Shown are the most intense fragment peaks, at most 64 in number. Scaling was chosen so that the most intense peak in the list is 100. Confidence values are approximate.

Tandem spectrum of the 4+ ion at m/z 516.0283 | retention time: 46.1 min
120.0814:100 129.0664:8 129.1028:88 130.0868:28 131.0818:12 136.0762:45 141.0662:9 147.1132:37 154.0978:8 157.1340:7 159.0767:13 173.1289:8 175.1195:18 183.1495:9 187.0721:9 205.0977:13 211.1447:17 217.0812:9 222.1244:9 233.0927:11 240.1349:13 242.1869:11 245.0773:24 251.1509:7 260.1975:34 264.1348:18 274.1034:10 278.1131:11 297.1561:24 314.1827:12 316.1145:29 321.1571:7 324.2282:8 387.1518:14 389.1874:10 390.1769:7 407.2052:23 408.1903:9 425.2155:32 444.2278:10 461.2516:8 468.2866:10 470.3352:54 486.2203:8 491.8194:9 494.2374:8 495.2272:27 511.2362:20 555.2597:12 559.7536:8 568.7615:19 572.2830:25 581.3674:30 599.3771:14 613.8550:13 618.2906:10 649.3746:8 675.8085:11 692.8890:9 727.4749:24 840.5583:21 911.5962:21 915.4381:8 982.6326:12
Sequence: EGKQFSSADEAALKEPIIK [0.99]
PTMs: none
Molecular formula: C91H149N23O31
Error: +2.5 ppm
Share of listed intensity explained: 66%
Cleavages seen: 12 of 18
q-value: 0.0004
Species: Homo sapiens
Residues whose order the peaks leave open: E1-G2, K3-S6, D9-E10, P16-I17
Matched peaks: {"120.0814": "imm F", "129.1028": "y1-H2O+", "470.3352": "y4+", "147.1132": "y1+", "260.1975": "y2+", "425.2155": "b4-H2O+", "581.3674": "y5-H2O+", "316.1145": "internal ADE", "130.0868": "y1-NH3+", "572.2830": "b5-H2O+", "297.1561": "b3-H2O+", "245.0773": "internal DE", "727.4749": "y6+", "840.5583": "y7+", "911.5962": "y8+", "211.1447": "internal PI", "599.3771": "y5+", "387.1518": "internal ADEA", "613.8550": "y11++", "159.0767": "a2+", "314.1827": "internal GKQ", "982.6326": "y9+", "242.1869": "y2-H2O+", "468.2866": "internal LKEP", "274.1034": "internal SAD", "491.8194": "y9++", "187.0721": "b2+", "217.0812": "internal DE-CO", "183.1495": "internal PI-CO", "692.8890": "y13++", "649.3746": "y12++", "324.2282": "internal PII", "461.2516": "internal GKQF"}

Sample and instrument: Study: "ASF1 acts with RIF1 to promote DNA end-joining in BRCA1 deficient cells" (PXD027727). Species of origin: Homo sapiens. Conditions of this sample: strain: HEK293T; material: cells; genotype: SFB tag knock-in at endogenous RIF1 N-terminus; treatment: bait: SFB-RIF1; extract: soluble fraction, tandem affinity purification. enzyme=trypsin. Mass spectrometer: Q Exactive HF. Fragmentation method: HCD.